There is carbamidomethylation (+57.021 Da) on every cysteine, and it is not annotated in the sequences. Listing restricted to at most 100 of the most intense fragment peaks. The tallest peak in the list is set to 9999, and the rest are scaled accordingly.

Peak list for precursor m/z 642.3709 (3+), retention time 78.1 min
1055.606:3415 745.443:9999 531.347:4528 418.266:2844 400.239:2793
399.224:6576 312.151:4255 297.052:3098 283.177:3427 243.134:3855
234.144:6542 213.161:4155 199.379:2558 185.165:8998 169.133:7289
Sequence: IVNTLETVGGPVDVLAISK
Reliability: 90%
PTMs: none | Elemental formula: C86H149N21O28 | Calculated mass: 1924.0881 Da | Matched intensity: 68% | Protein match: Uncharacterized protein (SP_1145, A0A0H2UQ82) | Position in protein: 351-369 | Protein's organism: Streptococcus pneumoniae | Precursor neutral mass: 1924.091 Da
Fragment matches:
| m/z | ion |
|---|---|
| 234.144 | y2+ |
| 418.266 | y4+ |
| 531.347 | y5+ |
| 745.443 | y7+ |
| 1055.606 | y11+ |
| 213.161 | b2+ |
| 185.165 | a2+ |
| 243.134 | internal-LE |
| 399.224 | internal-DVLA |

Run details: Species: Streptococcus pneumoniae TIGR4. The study checks for ribosomal protein bL27 and its N-terminal processing in purified 70S ribosomes of Streptococcus pneumoniae. Ribosomes from wild-type TIGR4 are compared with those from a TIGR4 mutant lacking the Prp protease, one run each. Sample details: strain: TIGR4; material: purified 70S ribosome; genotype: wild type; extract: in-gel trypsin digest, three gel slices. The protein sample was treated with trypsin for digestion. Acquisition was done on Q Exactive HF.